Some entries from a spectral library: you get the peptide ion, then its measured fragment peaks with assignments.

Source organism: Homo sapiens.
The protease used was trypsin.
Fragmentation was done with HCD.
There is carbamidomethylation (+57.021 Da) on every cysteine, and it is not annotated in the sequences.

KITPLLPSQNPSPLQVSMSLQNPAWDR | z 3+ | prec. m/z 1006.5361
101.071 ... 173 "Q immonium"
120.081 ... 224
129.102 ... 425
136.075 ... 107
138.054 ... 110
145.096 ... 145
168.064 ... 105
173.092 ... 196
175.119 ... 436 "y1"
183.149 ... 234 "internal PL-CO"
185.091 ... 95 "internal PS"
185.128 ... 129
204.086 ... 116
211.144 ... 274 "internal PL"
256.127 ... 102
284.124 ... 413
288.202 ... 117
290.145 ... 239 "y2"
324.227 ... 252 "internal PLL"
339.201 ... 428 "internal PLQ"
343.234 ... 198 "b3"
397.206 ... 98
425.274 ... 109 "internal ITPL"
427.191 ... 227 "internal PSQN"
438.268 ... 102 "internal PLQV"
472.207 ... 119
476.224 ... 221 "y3"
553.366 ... 103 "b5"
582.295 ... 105
611.279 ... 126 "internal PSQNPS"
644.313 ... 773 "y5"
648.443 ... 115 "b6-H2O"
666.453 ... 999 "b6"
758.356 ... 545 "y6"
800.461 ... 183
866.431 ... 134
869.382 ... 109 "y7-NH3"
886.412 ... 537 "y7"
893.000 ... 133
949.486 ... 175
950.000 ... 152
950.491 ... 301
951.004 ... 205
999.498 ... 274 "y8"
1008.467 ... 185
1048.533 ... 115
1054.615 ... 689
1086.531 ... 618 "y9"
1092.640 ... 261 "b10"
1112.116 ... 126
1155.641 ... 310
1163.592 ... 579
1176.572 ... 144 "y21²⁺"
1191.161 ... 328
1217.579 ... 278 "y10"
1264.709 ... 231
1276.724 ... 375 "b12"
1304.602 ... 816 "y11"
1308.215 ... 258
1372.701 ... 107
1373.721 ... 111
1403.674 ... 308 "y12"
1531.720 ... 152 "y13"
1742.828 ... 119
Confidence: high, 99%

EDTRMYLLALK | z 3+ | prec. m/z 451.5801
102.055 ... 80 "a1"
104.053 ... 316 "M immonium"
112.087 ... 31 "R-NH3 immonium"
119.049 ... 97
120.081 ... 37
129.102 ... 283 "y1-H2O"
130.086 ... 232 "y1-NH3"
136.076 ... 999 "Y immonium"
147.113 ... 470 "y1"
157.134 ... 138 "internal LA-CO"
159.092 ... 48
181.061 ... 49
185.129 ... 177 "internal LA"
199.072 ... 41
199.181 ... 80 "internal LL-CO"
217.083 ... 23 "a2"
220.599 ... 57
222.663 ... 35 "y4²⁺"
227.065 ... 53 "b2-H2O"
227.176 ... 116 "internal LL"
233.606 ... 38
241.130 ... 32
242.187 ... 61 "y2-H2O"
242.611 ... 40 "b4-H2O²⁺"
244.109 ... 39
253.191 ... 22
258.158 ... 33 "internal TR"
260.197 ... 361 "y2"
267.115 ... 22
277.156 ... 21 "internal YL"
298.213 ... 204 "internal LLA"
331.234 ... 431 "y3"
333.094 ... 23
375.665 ... 21
383.303 ... 23
384.671 ... 42
390.236 ... 26 "internal YLL"
444.318 ... 559 "y4"
456.221 ... 30
467.191 ... 24
484.215 ... 872 "b4-H2O"
504.309 ... 23 "y8²⁺"
504.810 ... 24 "y8²⁺ isotope"
524.265 ... 36
552.258 ... 40 "internal TRMY"
554.831 ... 133 "y9²⁺"
557.403 ... 289 "y5"
587.260 ... 193
597.247 ... 21
612.343 ... 59 "y10²⁺"
615.256 ... 694 "b5-H2O"
633.267 ... 30 "b5"
637.350 ... 13
665.343 ... 32
720.466 ... 89 "y6"
750.324 ... 170
778.318 ... 511 "b6-H2O"
796.333 ... 57 "b6"
797.410 ... 40
849.468 ... 42
863.409 ... 93
891.403 ... 182 "b7-H2O"
909.409 ... 32 "b7"
964.490 ... 31
Confidence: high, 99%

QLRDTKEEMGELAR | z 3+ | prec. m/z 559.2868
102.055 ... 63 "E immonium"
104.054 ... 50 "M immonium"
112.087 ... 42 "R-NH3 immonium"
127.050 ... 41
129.103 ... 437
136.076 ... 69
175.120 ... 136 "y1"
181.139 ... 143
183.150 ... 41
187.072 ... 53 "internal GE"
195.113 ... 131
197.129 ... 68
228.676 ... 306
230.149 ... 40 "internal TK"
246.156 ... 65 "y2"
259.093 ... 41 "internal EE"
293.197 ... 375
359.239 ... 223 "y3"
362.710 ... 154 "b6-H2O²⁺"
418.722 ... 59
427.231 ... 77 "b7-H2O²⁺"
436.237 ... 224 "b7²⁺"
469.740 ... 41
478.246 ... 42
488.284 ... 174 "y4"
491.751 ... 56 "b8-H2O²⁺"
500.758 ... 71 "b8²⁺"
513.276 ... 304 "b4"
528.279 ... 189 "y5-NH3"
533.270 ... 42
534.269 ... 45
539.270 ... 61
539.608 ... 143
542.774 ... 45
544.946 ... 479
545.303 ... 999 "y5"
545.610 ... 160
547.606 ... 194
553.283 ... 439 "p-H2O³⁺"
553.611 ... 852 "p-NH3³⁺"
566.778 ... 40
582.293 ... 71 "y10²⁺"
597.300 ... 179 "b5-NH3"
614.324 ... 171 "b5"
619.323 ... 76
627.842 ... 55
631.352 ... 59
676.344 ... 549 "y6"
700.854 ... 45
701.354 ... 66
725.392 ... 64 "b6-NH3"
742.417 ... 234 "b6"
757.376 ... 46
757.879 ... 65
766.392 ... 123
787.370 ... 58 "y7-H2O"
805.388 ... 410 "y7"
916.403 ... 42 "y8-H2O"
934.435 ... 265 "y8"
936.422 ... 58
1084.483 ... 43
1091.435 ... 57
1463.490 ... 41
1531.120 ... 42
Confidence: high, 99%

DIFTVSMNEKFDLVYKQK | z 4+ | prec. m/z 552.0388
120.082 ... 743 "F immonium"
129.103 ... 190 "y1-H2O"
130.087 ... 28 "y1-NH3"
131.082 ... 28
136.077 ... 44 "Y immonium"
141.103 ... 56
143.083 ... 27
147.114 ... 35 "y1"
156.103 ... 87
159.077 ... 26
173.130 ... 208
176.108 ... 176
183.114 ... 59
186.092 ... 29
191.086 ... 31 "internal SM-CO"
201.125 ... 999 "a2"
219.081 ... 29 "internal SM"
221.130 ... 196 "internal FT-CO"
229.120 ... 139 "b2"
231.114 ... 95 "internal FT-H2O"
233.166 ... 111 "internal IF-CO"
239.151 ... 28
240.136 ... 48
244.095 ... 23 "internal NE"
249.125 ... 108 "internal FT"
257.162 ... 60 "y2-H2O"
258.145 ... 80 "y2-NH3"
261.160 ... 24 "internal IF"
275.173 ... 74 "y2"
292.167 ... 60 "internal YK"
330.182 ... 44
376.189 ... 25 "b3"
403.268 ... 67 "y3"
462.170 ... 26 "internal SMNE"
543.955 ... 23 "y13³⁺"
566.333 ... 135 "y4"
665.404 ... 63 "y5"
706.392 ... 52 "y11²⁺"
757.380 ... 23
771.908 ... 33 "y12²⁺"
772.408 ... 67
778.488 ... 54 "y6"
795.716 ... 28
796.038 ... 49
806.917 ... 27 "y13-NH3²⁺"
807.412 ... 39
812.910 ... 27
815.424 ... 264 "y13²⁺"
815.926 ... 290 "y13²⁺ isotope"
821.910 ... 29
852.367 ... 26
856.456 ... 29
864.960 ... 120 "y14²⁺"
865.458 ... 158 "y14²⁺ isotope"
887.470 ... 23
893.515 ... 60 "y7"
894.947 ... 47
915.487 ... 52 "y15²⁺"
915.984 ... 72 "y15²⁺ isotope"
951.455 ... 23
965.459 ... 23
1040.584 ... 77 "y8"
1064.520 ... 36
1168.688 ... 31 "y9"
Confidence: high, 99%

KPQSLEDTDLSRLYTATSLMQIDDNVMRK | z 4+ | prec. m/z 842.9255
101.071 ... 243 "Q immonium"
104.053 ... 545 "M immonium"
115.087 ... 183
120.081 ... 494
129.102 ... 420 "y1-H2O"
136.076 ... 287 "Y immonium"
143.082 ... 250
147.113 ... 382 "y1"
159.092 ... 387
175.072 ... 208
185.165 ... 357
201.124 ... 398 "internal SL"
226.155 ... 187 "b2"
229.119 ... 487 "internal DL"
324.186 ... 239 "y5²⁺"
491.246 ... 303
516.227 ... 221
551.277 ... 256 "y9-NH3²⁺"
620.290 ... 203
647.368 ... 258 "y5"
762.394 ... 314 "y6"
767.356 ... 512
786.079 ... 197
798.403 ... 187 "b7"
810.906 ... 210 "y28⁴⁺"
811.404 ... 324 "y14²⁺"
811.653 ... 256
838.425 ... 272 "p-H2O⁴⁺"
838.676 ... 617 "p-NH3⁴⁺"
838.922 ... 719 "p-NH3⁴⁺ isotope"
876.443 ... 248
877.420 ... 999 "y7"
880.435 ... 468
909.963 ... 198 "b16²⁺"
910.467 ... 263 "b16²⁺ isotope"
948.138 ... 190
960.477 ... 192 "b17²⁺"
966.823 ... 205
971.491 ... 228
971.815 ... 608
978.472 ... 183
979.486 ... 202
986.508 ... 192
990.504 ... 737 "y8"
995.002 ... 563 "b18-H2O²⁺"
1004.002 ... 516 "b18²⁺"
1009.508 ... 508
1014.472 ... 193 "b9"
1027.510 ... 518
1047.223 ... 342
1047.536 ... 440
1051.551 ... 380 "b19-H2O²⁺"
1052.532 ... 240
1057.505 ... 316
1060.552 ... 804 "b19²⁺"
1081.198 ... 186
1098.550 ... 528
1118.559 ... 608 "y9"
1126.063 ... 296 "b20²⁺"
1190.094 ... 338 "b21²⁺"
1227.592 ... 482
1249.590 ... 186 "y10"
1250.614 ... 243
1340.678 ... 289
Confidence: high, 99%

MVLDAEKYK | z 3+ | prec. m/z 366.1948
100.076 ... 85
102.055 ... 186 "E immonium"
104.053 ... 948 "M immonium"
110.071 ... 605
120.081 ... 224
129.102 ... 999 "y1-H2O"
130.086 ... 222 "y1-NH3"
136.075 ... 202 "Y immonium"
141.102 ... 31
143.117 ... 74
147.113 ... 272 "y1"
157.133 ... 97
158.100 ... 451
173.091 ... 70 "internal AE-CO"
175.119 ... 167
183.111 ... 141
185.164 ... 564 "internal VL-CO"
187.070 ... 38 "internal DA"
187.144 ... 130
199.180 ... 77
201.086 ... 63 "internal AE"
201.106 ... 34
201.123 ... 201 "internal LD-CO"
203.121 ... 735 "a2"
213.158 ... 132 "internal VL"
228.930 ... 69
229.118 ... 161 "internal LD"
231.116 ... 110 "b2"
234.143 ... 59
240.134 ... 174 "internal EK-H2O"
246.941 ... 92
258.144 ... 37 "internal EK"
288.952 ... 117
292.165 ... 79 "y2-H2O"
310.176 ... 262 "y2"
316.112 ... 69 "internal DAE"
319.678 ... 170 "y5²⁺"
328.186 ... 33 "internal VLD"
346.701 ... 71
350.194 ... 113
375.212 ... 96
377.191 ... 107 "y6²⁺"
411.221 ... 37
433.735 ... 187 "y7²⁺"
438.271 ... 245 "y3"
457.212 ... 226
486.266 ... 34
490.241 ... 30
492.243 ... 84 "internal AEKY"
504.272 ... 106
515.331 ... 75
527.342 ... 81
528.251 ... 34
549.300 ... 80 "y4-H2O"
550.268 ... 30
555.341 ... 110
567.317 ... 154 "y4"
607.271 ... 119
617.352 ... 66
638.349 ... 348 "y5"
657.287 ... 31
735.355 ... 52
753.375 ... 824 "y6"
866.456 ... 160 "y7"
Confidence: high, 99%